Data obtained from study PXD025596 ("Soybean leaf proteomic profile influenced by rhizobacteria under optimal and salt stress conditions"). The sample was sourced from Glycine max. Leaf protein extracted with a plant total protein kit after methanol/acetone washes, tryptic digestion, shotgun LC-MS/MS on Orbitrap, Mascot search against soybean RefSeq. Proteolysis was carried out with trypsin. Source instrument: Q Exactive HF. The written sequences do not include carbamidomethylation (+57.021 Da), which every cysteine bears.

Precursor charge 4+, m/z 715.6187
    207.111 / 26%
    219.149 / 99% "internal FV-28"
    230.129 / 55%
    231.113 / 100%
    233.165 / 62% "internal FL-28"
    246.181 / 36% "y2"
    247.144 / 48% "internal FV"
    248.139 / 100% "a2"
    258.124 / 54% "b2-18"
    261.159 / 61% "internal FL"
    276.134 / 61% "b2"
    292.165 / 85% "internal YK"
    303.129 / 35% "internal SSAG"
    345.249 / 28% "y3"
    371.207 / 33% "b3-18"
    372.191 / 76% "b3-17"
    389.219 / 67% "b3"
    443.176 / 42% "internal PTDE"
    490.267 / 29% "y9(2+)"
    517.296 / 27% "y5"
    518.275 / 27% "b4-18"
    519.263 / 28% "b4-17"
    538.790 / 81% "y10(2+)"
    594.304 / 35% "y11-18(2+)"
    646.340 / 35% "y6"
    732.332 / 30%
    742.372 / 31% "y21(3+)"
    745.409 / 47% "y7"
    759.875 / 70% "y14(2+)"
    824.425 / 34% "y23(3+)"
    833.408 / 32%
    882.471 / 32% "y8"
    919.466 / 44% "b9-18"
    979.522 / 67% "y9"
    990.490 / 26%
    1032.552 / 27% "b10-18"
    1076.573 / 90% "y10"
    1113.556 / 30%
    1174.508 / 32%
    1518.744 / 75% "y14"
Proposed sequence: QFLFVSSAGIYKPTDEPPHVEGDVVK 0.99
Formula: C132H199N31O40; Theoretical neutral mass: 2858.4491 Da; Mass error: -1.2 ppm; Intensity explained: 83%; Observed mass: 2858.446 Da; Order taken from the database: Q1-F2, F4-V5, S6-K12, P13-E16, G22-D23, V25-K26